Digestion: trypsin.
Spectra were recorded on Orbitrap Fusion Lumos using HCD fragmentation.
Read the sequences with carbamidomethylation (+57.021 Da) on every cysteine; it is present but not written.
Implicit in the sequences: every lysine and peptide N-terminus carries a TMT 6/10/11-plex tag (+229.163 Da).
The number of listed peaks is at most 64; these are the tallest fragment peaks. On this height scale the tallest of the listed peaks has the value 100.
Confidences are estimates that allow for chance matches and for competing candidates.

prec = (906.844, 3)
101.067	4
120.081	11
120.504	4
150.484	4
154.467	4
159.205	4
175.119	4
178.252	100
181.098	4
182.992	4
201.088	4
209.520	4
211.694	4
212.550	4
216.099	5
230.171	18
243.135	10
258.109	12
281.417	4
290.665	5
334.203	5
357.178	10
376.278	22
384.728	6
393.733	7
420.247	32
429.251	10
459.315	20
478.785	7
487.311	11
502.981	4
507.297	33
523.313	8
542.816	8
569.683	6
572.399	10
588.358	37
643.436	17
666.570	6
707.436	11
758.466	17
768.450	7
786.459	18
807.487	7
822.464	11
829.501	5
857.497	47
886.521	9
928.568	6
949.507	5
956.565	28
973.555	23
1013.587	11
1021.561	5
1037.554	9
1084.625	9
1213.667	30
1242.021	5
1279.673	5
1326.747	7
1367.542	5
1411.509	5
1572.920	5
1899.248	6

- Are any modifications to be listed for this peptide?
  Yes: oxidation on M21.

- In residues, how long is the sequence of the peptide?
  It contains 22 residues.

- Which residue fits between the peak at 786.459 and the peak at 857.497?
  Observed 71.038, residue mass 71.037, matched to alanine (A).

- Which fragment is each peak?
  857.497 [b7] | 588.358 [b4] | 1213.667 [b11] | 956.565 [b8] | 973.555 [y7-CH4SO] | 376.278 [y1] | 459.315 [a3] | 230.171 [tag ion] | 786.459 [b6] | 643.436 [y4-CH4SO] | 758.466 [a6] | 258.109 [int. GAE] | 707.436 [y4] | 487.311 [b3] | 822.464 [y5] | 1013.587 [b9] | 572.399 [y3-CH4SO] | 357.178 [int. VGAE] | 1037.554 [y7] | 1084.625 [b10] | 886.521 [y6-CH4SO] | 523.313 [y2] | 1326.747 [b12] | 768.450 [b6-H2O] | 928.568 [a8] | 829.501 [a7] | 1279.673 [y9]

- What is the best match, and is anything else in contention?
  TGVTPTAVGAEILELSQDALM[Oxidation]K
P(correct): 99%

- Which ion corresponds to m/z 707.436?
  That's y4 at m/z 707.436, in other words the last 4 residues (ALMK), charge 1+.

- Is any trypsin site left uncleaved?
  No site was missed.

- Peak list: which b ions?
  b3, b4, b6, b7, b8, b9, b10, b11 and b12.